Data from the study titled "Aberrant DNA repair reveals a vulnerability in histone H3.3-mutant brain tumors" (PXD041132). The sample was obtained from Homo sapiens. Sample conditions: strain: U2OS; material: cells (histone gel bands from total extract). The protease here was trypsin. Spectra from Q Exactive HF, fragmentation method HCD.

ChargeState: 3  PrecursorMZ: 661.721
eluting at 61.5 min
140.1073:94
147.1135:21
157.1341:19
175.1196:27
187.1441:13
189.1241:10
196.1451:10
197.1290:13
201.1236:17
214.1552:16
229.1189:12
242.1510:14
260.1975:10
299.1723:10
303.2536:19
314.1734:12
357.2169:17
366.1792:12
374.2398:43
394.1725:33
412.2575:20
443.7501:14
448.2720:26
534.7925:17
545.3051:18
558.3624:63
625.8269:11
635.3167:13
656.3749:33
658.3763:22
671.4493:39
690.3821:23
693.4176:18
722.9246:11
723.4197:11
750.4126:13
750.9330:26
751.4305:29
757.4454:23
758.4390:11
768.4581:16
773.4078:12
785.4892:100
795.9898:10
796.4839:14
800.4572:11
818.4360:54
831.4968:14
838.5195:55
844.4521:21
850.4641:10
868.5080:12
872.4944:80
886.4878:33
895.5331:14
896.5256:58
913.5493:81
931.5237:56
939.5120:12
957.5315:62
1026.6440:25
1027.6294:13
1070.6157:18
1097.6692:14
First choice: IKDLSTVEALQNLK(prop)NLK (prob. 90%)
PTMs: propionylation on K14 | Calculated mass: 1982.1412 Da | Matched intensity: 47% | Observed mass: 1982.141 Da | Residues the ladder does not order: I1-D3, L4-T6
Peak annotations: 785.4892 -> y6 | 913.5493 -> y7 | 558.3624 -> y4 | 957.5315 -> b9 | 896.5256 -> y7-NH3 | 374.2398 -> y3 | 671.4493 -> y5 | 886.4878 -> b8 | 1026.6440 -> y8 | 757.4454 -> b7 | 658.3763 -> b6 | 147.1135 -> y1 | 412.2575 -> internal-NLK(prop) | 1070.6157 -> b10 | 357.2169 -> b3 | 201.1236 -> internal-LS | 768.4581 -> y6-NH3 | 214.1552 -> internal-LQ-CO | 1097.6692 -> y9 | 443.7501 -> b8++ | 242.1510 -> internal-LQ | 229.1189 -> internal-DL | 314.1734 -> internal-EAL | 939.5120 -> b9-H2O | 260.1975 -> y2 | 299.1723 -> internal-K(prop)N